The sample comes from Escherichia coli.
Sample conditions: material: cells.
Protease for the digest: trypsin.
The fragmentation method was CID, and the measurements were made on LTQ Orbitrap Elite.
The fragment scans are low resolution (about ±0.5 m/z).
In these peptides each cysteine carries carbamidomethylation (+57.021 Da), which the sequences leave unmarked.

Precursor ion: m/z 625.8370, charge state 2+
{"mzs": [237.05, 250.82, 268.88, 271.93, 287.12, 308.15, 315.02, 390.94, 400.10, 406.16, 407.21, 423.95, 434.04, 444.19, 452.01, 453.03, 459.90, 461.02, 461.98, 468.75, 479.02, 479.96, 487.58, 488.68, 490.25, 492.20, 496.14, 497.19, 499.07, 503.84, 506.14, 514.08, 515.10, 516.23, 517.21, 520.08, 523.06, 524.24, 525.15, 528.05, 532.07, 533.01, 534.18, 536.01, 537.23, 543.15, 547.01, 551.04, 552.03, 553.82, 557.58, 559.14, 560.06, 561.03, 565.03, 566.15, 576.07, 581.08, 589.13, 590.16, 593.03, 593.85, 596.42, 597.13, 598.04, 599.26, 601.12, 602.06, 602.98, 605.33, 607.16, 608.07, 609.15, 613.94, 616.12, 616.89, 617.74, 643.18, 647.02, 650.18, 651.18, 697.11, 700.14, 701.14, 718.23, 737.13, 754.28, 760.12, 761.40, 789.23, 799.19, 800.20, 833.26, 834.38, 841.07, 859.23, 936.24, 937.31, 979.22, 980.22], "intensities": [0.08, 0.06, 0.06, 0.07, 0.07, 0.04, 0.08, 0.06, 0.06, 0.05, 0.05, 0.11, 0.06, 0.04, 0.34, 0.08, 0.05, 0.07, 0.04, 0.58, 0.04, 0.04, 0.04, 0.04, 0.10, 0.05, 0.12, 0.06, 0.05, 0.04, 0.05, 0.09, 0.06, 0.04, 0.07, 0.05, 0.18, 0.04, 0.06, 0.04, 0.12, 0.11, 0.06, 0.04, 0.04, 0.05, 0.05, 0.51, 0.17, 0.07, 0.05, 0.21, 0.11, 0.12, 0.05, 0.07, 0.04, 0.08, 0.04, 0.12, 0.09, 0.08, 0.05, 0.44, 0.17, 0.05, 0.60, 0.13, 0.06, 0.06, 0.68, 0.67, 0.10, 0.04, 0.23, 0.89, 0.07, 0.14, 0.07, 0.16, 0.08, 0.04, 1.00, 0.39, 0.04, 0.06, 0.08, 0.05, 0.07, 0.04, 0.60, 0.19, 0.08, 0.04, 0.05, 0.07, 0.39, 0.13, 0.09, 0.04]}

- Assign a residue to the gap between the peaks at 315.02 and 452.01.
  Peak-to-peak difference 136.99; matches histidine (H), residue mass 137.06.

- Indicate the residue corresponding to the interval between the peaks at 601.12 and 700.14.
  That is a gap of 99.02, so it matches valine (V) (residue mass 99.07).

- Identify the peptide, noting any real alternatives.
  - GSGIHVVSNQPR	confident

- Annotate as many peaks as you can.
  271.93  y(2)
514.08  y(4)
601.12  y(5)
700.14  y(6)
799.19  y(7)
936.24  y(8)
468.75  y(8)^2
597.13  y(11)^2
315.02  b(4)
452.01  b(5)
551.04  b(6)
650.18  b(7)
737.13  b(8)
979.22  b(10)
490.25  b(10)^2
496.14  y(4)-H2O
434.04  b(5)-H2O
833.26  b(9)-H2O
423.95  a(5)
523.06  a(6)
616.89  prec-H2O^2
453.03  b(5) 13C
552.03  b(6) 13C
602.06  y(5) 13C
651.18  b(7) 13C
701.14  y(6) 13C
800.20  y(7) 13C
834.38  b(9)-H2O 13C
937.31  y(8) 13C
980.22  b(10) 13C

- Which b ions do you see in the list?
  b4, b5, b6, b7, b8 and b10.

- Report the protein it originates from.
  Exu regulon transcriptional regulator (exuR, P0ACL3), residues 67 to 78.

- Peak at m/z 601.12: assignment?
  Peak m/z 601.12 -> y(5): the last 5 residues (SNQPR), charge 1+.

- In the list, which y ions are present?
  y2, y4, y5, y6, y7, y8 and y11.